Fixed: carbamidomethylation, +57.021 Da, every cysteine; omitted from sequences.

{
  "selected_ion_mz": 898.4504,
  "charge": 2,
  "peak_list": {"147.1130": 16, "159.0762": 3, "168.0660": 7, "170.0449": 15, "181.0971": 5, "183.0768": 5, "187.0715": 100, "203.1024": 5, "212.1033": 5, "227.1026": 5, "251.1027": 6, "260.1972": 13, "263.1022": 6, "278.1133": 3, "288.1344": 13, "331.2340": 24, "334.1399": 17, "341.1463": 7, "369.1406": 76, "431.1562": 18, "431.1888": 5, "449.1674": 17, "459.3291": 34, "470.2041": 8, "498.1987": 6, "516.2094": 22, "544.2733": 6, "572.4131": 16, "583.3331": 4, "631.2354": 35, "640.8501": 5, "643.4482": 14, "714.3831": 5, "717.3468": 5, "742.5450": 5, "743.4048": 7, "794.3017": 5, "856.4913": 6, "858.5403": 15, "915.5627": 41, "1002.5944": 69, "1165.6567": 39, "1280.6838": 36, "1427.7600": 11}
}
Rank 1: (pyro)-QAGEFDYSGSQAIKALK
P(correct): 0.99
Molecular formula: C80H122N20O27
Calculated mass: 1794.8788 Da
Precursor error: +4.1 ppm
Share of listed intensity explained: 85%
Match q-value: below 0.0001
Protein match: Multifunctional protein CAD (Cad, B2RQC6)
Protein positions: 408-424
Protein's organism: Mus musculus
Matched peaks: 147.1130 -> y1, 159.0762 -> internal GE-CO, 183.0768 -> b2, 187.0715 -> internal GE, 212.1033 -> a3, 251.1027 -> internal YS, 260.1972 -> y2, 263.1022 -> internal FD, 331.2340 -> y3, 334.1399 -> internal GEF, 341.1463 -> a4, 369.1406 -> b4, 449.1674 -> internal GEFD, 459.3291 -> y4, 498.1987 -> b5-H2O, 516.2094 -> b5, 572.4131 -> y5, 583.3331 -> y11^2, 631.2354 -> b6, 640.8501 -> y12^2, 643.4482 -> y6, 714.3831 -> y13^2, 794.3017 -> b7, 858.5403 -> y8, 915.5627 -> y9, 1002.5944 -> y10, 1165.6567 -> y11, 1280.6838 -> y12, 1427.7600 -> y13

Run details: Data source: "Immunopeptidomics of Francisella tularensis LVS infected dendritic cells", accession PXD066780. Measurement was carried out with no protease digestion. Acquired on Q Exactive.